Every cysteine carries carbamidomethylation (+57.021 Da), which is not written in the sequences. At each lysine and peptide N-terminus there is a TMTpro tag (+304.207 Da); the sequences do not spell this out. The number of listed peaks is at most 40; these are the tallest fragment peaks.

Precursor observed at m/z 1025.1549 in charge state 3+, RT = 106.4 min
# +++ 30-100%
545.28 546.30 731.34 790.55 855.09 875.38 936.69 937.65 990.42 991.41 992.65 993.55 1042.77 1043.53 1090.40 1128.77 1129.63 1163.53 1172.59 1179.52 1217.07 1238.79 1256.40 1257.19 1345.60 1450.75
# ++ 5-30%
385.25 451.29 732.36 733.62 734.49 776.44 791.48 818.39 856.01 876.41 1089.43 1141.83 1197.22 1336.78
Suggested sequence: ILSECEDADEIEYLVDGSWCPIR
Confidence in the match: fairly confident, 90%
Next best: none close
Molecular formula: C127[13C]7H206N30[15N]2O46S2; Monoisotopic mass: 3072.4381 Da; Error: +1.6 ppm; Matched intensity: 46%; Cleavages seen: 10 of 22; Source protein: E3 SUMO-protein ligase PIAS4 (PIAS4, Q8N2W9); Protein's organism: Homo sapiens; Precursor neutral mass: 3072.443 Da; Stretches of unproven order: I1-I11, P21-R23
Peaks accounted for:
936.69,b(13)^2+
545.28,y(4)
1042.77,b(15)^2+
855.09,b(12)^2+
790.55,b(11)^2+
990.42,y(8)
1345.60,b(20)^2+
875.38,y(7)
731.34,y(5)
1128.77,b(17)^2+
546.30,y(4) 13C
991.41,y(8) 13C
385.25,y(3)
1089.43,y(9)
876.41,y(7) 13C
732.36,y(5) 13C
818.39,y(6)

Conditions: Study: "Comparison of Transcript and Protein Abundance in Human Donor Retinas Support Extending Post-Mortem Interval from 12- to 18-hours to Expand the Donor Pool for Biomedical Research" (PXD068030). Sample from Homo sapiens. Enzymatic digestion was performed using trypsin. Spectra were recorded on Orbitrap Eclipse using CID fragmentation. Low-resolution MS/MS; allow 0.5 m/z on fragment masses.